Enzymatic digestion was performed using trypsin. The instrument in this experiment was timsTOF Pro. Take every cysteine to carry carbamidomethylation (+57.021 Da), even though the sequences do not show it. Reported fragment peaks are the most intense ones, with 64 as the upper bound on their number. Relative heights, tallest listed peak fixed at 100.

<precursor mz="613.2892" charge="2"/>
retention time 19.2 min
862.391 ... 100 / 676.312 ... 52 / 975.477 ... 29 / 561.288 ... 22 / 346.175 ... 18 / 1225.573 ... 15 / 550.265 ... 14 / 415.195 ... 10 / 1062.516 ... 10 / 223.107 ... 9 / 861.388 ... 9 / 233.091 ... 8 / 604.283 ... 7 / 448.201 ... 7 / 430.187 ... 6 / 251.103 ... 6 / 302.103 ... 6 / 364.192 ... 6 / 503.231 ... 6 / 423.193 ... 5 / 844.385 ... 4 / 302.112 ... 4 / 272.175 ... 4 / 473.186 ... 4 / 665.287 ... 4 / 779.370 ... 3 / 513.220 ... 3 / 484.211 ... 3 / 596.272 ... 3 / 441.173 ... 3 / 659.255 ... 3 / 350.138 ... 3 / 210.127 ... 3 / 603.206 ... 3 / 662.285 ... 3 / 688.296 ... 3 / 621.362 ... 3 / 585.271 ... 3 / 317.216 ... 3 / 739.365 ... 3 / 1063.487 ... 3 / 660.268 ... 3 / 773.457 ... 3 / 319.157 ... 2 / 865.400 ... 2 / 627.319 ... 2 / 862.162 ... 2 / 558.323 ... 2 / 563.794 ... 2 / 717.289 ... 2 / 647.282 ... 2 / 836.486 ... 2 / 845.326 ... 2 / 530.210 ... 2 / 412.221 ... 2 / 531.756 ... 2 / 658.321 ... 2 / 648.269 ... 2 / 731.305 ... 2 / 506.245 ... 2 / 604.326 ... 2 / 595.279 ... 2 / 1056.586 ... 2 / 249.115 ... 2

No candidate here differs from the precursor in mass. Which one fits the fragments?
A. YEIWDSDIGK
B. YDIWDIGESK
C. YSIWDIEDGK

C

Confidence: confident, 99%
Assignments:
319.157	y3
448.201	y4
561.288	y5
676.312	y6
862.391	y7
975.477	y8
1062.516	y9
531.756	y9^2
251.103	b2
364.192	b3
550.265	b4
665.287	b5
430.187	y4-H2O
844.385	y7-H2O
423.193	y7-NH3^2
233.091	b2-H2O
346.175	b3-H2O
647.282	b5-H2O
223.107	a2
604.283	precursor-H2O^2
1225.573	precursor
302.112	internal-WD
415.195	internal-IWD
473.186	internal-DIED